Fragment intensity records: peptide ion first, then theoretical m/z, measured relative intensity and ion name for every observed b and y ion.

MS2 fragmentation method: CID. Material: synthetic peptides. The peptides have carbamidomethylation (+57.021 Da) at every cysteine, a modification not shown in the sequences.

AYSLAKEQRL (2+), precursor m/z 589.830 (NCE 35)
235.108 120 b2
288.203 90 y2
322.140 180 b3
337.203 40 y5^2
372.722 120 y6^2
416.262 579 y3
429.264 230 y7^2
435.224 60 b4
446.232 30 b8^2
472.780 999 y8^2
506.261 160 b5
524.283 579 b9^2
545.304 629 y4
554.311 330 y9^2
634.356 50 b6
673.399 719 y5
744.436 709 y6
763.398 320 b7
857.520 200 y7
891.457 40 b8
944.552 310 y8
1047.558 20 b9

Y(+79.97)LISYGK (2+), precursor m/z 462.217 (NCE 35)
204.134 90 y2
340.703 20 y6^2
357.121 589 b2
367.198 150 y3
454.230 999 y4
470.205 120 b3
557.237 80 b4
567.314 629 y5
680.398 20 y6
720.300 50 b5
777.322 20 b6

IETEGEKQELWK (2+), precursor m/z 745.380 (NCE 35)
243.134 50 b2
333.192 130 y2
344.182 30 b3
446.276 90 y3
473.224 10 b4
509.272 110 y8^2
573.793 50 y9^2
575.319 70 y4
624.317 999 y10^2
659.288 40 b6
672.328 30 b11^2
688.838 230 y11^2
703.377 110 y5
787.383 20 b7
831.472 180 y6
915.442 110 b8
960.515 60 y7
1017.536 340 y8
1044.484 110 b9
1146.579 70 y9
1157.568 200 b10
1247.627 190 y10
1343.648 110 b11

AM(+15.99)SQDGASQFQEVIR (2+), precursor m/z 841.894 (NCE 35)
288.203 130 y2
306.112 20 b3
387.271 160 y3
434.170 40 b4
460.253 10 y7^2
516.314 300 y4
549.197 210 b5
567.799 10 y10^2
606.219 40 b6
625.312 20 y11^2
644.373 360 y5
677.256 180 b7
689.341 50 y12^2
732.857 500 y13^2
764.288 70 b8
791.441 579 y6
806.375 50 y14^2
892.346 130 b9
919.500 320 y7
1006.532 999 y8
1039.415 130 b10
1077.569 160 y9
1134.590 559 y10
1167.474 130 b11
1249.617 350 y11
1296.516 120 b12
1377.676 110 y12
1395.584 120 b13
1464.708 190 y13
1508.669 230 b14

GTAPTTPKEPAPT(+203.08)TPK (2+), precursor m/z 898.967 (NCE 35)
327.166 10 b4
345.213 80 y3
428.214 40 b5
490.756 30 b10^2
526.275 40 b11^2
529.262 310 b6
626.314 20 b7
634.840 10 y10^2
649.340 70 y4
685.364 200 y11^2
735.888 20 y12^2
746.393 310 y5
754.409 70 b8
777.388 40 b14^2
784.414 999 y13^2
817.430 20 y6
819.933 190 y14^2
825.915 20 b15^2
883.452 619 b9
914.483 300 y7
980.505 10 b10
1043.526 130 y8
1051.542 699 b11
1148.595 20 b12
1171.620 40 y9
1268.673 779 y10
1369.721 50 y11
1470.769 20 y12
1553.769 200 b14
1567.821 30 y13

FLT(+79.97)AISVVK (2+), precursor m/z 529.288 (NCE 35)
216.644 20 y4^2
246.181 170 y2
261.160 649 b2
273.186 10 y5^2
308.705 20 y6^2
345.250 180 y3
399.212 70 y7^2
432.282 999 y4
442.174 569 b3
513.211 180 b4
545.366 809 y5
616.403 929 y6
626.295 300 b5
713.327 30 b6
797.417 939 y7
812.395 110 b7
910.501 150 y8
911.464 320 b8